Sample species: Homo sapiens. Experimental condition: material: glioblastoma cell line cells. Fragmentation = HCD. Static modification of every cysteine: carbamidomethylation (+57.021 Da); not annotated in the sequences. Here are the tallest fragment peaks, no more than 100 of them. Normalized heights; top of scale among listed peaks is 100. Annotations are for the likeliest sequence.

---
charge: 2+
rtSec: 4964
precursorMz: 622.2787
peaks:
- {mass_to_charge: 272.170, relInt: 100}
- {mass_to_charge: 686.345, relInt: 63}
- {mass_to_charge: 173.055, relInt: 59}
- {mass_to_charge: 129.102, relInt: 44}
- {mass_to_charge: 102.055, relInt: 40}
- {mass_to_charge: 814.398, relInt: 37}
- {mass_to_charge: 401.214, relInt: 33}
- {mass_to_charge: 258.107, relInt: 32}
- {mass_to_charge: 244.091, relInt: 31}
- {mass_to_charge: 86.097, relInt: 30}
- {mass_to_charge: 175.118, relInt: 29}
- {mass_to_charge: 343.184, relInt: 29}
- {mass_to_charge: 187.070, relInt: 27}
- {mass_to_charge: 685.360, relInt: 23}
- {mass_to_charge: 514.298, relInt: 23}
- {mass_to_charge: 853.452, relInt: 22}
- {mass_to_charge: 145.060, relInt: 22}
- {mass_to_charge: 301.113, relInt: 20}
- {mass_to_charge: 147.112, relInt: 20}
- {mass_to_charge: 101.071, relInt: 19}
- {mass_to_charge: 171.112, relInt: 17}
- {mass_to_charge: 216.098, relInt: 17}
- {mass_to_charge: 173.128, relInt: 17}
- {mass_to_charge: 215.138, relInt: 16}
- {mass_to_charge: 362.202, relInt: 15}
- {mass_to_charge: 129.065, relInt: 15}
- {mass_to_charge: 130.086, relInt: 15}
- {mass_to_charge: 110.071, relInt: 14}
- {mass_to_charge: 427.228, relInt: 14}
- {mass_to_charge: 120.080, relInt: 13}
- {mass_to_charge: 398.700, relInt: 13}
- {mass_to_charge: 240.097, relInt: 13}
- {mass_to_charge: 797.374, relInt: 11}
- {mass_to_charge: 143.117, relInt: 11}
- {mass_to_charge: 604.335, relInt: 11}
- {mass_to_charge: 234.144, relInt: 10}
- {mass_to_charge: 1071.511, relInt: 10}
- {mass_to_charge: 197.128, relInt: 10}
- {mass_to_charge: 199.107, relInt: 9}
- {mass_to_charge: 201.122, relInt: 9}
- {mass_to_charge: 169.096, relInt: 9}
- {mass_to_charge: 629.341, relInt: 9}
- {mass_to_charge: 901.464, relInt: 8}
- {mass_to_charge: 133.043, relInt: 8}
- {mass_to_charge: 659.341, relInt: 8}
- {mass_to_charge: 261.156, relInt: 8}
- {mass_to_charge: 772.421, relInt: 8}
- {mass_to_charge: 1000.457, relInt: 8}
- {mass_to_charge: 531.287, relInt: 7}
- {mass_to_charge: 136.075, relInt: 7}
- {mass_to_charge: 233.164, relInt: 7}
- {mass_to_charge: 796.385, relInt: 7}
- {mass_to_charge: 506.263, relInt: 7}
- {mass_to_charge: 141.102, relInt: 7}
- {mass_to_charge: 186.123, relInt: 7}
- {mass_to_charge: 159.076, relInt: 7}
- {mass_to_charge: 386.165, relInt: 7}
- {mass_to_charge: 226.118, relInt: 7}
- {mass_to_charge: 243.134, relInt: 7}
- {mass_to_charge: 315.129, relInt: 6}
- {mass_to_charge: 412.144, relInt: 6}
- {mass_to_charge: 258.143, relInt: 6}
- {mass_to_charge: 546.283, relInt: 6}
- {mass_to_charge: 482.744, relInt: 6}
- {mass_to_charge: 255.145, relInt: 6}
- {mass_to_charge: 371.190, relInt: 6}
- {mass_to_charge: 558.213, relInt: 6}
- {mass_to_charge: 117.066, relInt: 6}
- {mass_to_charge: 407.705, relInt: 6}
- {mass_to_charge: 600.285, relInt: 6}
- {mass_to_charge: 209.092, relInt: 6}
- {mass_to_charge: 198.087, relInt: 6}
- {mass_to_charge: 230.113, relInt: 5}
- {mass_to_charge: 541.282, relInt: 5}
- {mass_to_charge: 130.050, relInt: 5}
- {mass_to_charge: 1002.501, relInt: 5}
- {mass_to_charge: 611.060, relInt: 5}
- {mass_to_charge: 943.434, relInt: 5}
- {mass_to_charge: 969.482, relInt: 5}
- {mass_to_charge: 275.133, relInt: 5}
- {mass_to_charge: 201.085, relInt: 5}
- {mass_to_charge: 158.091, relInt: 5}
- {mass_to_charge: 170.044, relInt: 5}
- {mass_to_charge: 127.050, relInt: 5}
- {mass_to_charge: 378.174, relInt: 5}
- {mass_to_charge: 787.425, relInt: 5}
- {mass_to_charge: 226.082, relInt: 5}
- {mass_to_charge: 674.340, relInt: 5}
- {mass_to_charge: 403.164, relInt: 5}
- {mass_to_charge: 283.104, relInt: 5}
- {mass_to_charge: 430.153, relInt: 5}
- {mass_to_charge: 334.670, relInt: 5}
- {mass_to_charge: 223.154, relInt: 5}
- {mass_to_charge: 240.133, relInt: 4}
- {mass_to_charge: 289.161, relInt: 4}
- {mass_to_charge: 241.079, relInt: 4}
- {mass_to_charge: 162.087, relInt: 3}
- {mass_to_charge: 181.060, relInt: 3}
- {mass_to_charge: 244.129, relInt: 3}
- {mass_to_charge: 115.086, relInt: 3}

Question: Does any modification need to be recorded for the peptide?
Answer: Yes, the peptide bears carbamylation on the N-terminus.

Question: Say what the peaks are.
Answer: 175.118 (y1 +R) | 272.170 (y2 +P) | 401.214 (y3 +E) | 514.298 (y4 +I) | 686.345 (y6 +GD) | 814.398 (y7 +Q) | 407.705 (y7^2+) | 943.434 (y8 +E) | 1000.457 (y9 +G) | 1071.511 (y10 +A) | 173.055 (b1 +(carb)-E) | 244.091 (b2 +A) | 301.113 (b3 +G) | 430.153 (b4 +E) | 558.213 (b5 +Q) | 158.091 (y1-NH3) | 255.145 (y2-NH3) | 334.670 (y6-H2O^2+) | 796.385 (y7-H2O) | 797.374 (y7-NH3) | 398.700 (y7-H2O^2+) | 226.082 (b2-H2O) | 283.104 (b3-H2O) | 412.144 (b4-H2O) | 145.060 (a1) | 216.098 (a2) | 129.065 (internal AG) | 159.076 (internal GE-CO) | 187.070 (internal GE) | 215.138 (internal IE-CO) | 230.113 (internal EQ-CO) | 240.097 (internal EQ-H2O) | 243.134 (internal IE) | 258.107 (internal EQ) | 315.129 (internal GEQ) | 386.165 (internal AGEQ) | 86.097 (immonium L/I) | 101.071 (immonium Q) | 102.055 (immonium E)

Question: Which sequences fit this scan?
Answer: (carb)-EAGEQGDIEPR
Certainty: firm

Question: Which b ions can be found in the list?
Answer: b1, b2, b3, b4 and b5.

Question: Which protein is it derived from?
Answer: Ras GTPase-activating protein-binding protein 1 (G3BP1, Q13283), residues 321 to 331.

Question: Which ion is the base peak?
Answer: The peak at m/z 272.170 is assigned to y2, which represents the last 2 residues (PR), charge 1+.